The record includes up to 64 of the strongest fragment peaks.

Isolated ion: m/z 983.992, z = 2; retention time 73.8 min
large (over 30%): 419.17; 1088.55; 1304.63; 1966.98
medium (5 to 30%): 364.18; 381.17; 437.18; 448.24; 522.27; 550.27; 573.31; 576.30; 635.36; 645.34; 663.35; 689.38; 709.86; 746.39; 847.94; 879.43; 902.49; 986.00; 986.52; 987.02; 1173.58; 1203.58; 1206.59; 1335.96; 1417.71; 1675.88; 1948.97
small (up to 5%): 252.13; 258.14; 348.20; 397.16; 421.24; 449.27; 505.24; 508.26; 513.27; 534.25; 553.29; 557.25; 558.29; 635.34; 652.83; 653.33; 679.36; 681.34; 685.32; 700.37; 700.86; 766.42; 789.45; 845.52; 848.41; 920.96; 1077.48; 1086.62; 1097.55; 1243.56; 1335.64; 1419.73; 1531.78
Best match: WSYILTDGENVIQTAEK
Conf.: near certain
Molecular formula: C88H135N21O30
Explained intensity: 63%
Cleavages seen: 9 of 16
Protein match: Nucleotidyl transferase (Fjoh_0349, A5FN27)
Protein positions: 144-160
Residues the ladder does not order: W1-Y3, G8-E9, N10-V11, T14-K17
Peak annotations: y_2-H2O (258.14), b_3-H2O (419.17), b_3 (437.18), y_4 (448.24), a_4 (522.27), b_4 (550.27), y_5-H2O (558.29), y_5 (576.30), b_5-H2O (645.34), y_12++ (652.83), y_12++ M+1 (653.33), b_5 (663.35), y_6 (689.38), y_13-H2O++ (700.37), y_13-NH3++ (700.86), b_6-H2O (746.39), b_7 (879.43), y_8 (902.49), y_10 (1088.55), y_11 (1203.58), y_12 (1304.63), y_13 (1417.71), y_15-H2O (1675.88), parent (1966.98)

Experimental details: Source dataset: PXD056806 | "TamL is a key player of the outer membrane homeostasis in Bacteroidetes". The biological source of the sample is Flavobacterium johnsoniae. The study asks what the TamA-like lipoprotein TamL does in the Bacteroidota Flavobacterium johnsoniae, using an IPTG-controlled TamL depletion strain. Cells were grown with IPTG (TamL expressed) or without it (TamL depleted), and outer membrane fractions and outer membrane vesicles were compared by label-free proteomics, with lipidomics and pull-downs as further analyses. Proteins were cut into peptides with trypsin. These spectra were measured on timsTOF Pro.